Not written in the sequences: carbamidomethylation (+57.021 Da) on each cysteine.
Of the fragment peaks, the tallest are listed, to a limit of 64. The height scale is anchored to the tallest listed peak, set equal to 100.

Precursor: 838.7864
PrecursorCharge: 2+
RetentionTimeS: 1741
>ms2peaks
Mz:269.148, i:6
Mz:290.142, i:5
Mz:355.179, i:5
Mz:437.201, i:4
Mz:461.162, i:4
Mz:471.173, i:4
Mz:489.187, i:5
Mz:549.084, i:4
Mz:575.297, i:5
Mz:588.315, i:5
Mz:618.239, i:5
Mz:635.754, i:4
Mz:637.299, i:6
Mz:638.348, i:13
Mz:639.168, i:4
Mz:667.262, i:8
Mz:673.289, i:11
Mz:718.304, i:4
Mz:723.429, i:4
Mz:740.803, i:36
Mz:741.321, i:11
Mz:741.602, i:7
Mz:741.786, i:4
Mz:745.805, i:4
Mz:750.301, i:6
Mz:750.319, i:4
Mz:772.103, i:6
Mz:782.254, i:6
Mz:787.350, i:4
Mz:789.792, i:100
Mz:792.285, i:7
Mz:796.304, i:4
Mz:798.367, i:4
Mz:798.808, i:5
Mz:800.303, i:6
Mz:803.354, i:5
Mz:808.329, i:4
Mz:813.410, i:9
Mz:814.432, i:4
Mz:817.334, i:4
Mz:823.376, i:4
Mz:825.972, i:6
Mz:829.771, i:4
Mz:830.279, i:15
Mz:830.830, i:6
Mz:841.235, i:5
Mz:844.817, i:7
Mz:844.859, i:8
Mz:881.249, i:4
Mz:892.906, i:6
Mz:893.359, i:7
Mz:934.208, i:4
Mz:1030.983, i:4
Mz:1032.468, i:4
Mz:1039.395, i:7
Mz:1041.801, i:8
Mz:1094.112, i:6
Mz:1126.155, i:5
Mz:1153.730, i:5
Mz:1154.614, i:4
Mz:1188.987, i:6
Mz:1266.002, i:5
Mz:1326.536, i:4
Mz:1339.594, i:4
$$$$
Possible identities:
* RFS[+79.9663]S[+79.9663]GGEEDDFDR (confidence 0.90)
Modified residues: phosphorylation on S3 and phosphorylation on S4; Calculated mass: 1675.5553 Da; Precursor mass error: +1.8 ppm; Matched intensity: 31%; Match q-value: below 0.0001; Protein match: Actin-binding LIM protein 3 (ABLIM3, O94929); Residues: 501-513; Organism: Homo sapiens; Measured neutral mass: 1675.558 Da; Order not fixed by the main ion series: R1-S3, G5-E7, D9-F11, D12-R13
Assigned peaks: 290.142 -> y2, 667.262 -> y5, 796.304 -> y6, 1039.395 -> y9, 471.173 -> b3, 881.249 -> b7, 789.792 -> parent-H3PO4^2, 829.771 -> parent-H2O^2, 830.279 -> parent-NH3^2

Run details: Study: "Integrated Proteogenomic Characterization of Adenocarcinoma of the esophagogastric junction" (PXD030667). The sample material stems from Homo sapiens. Proteolysis was carried out with trypsin. Instrument used: autoflex.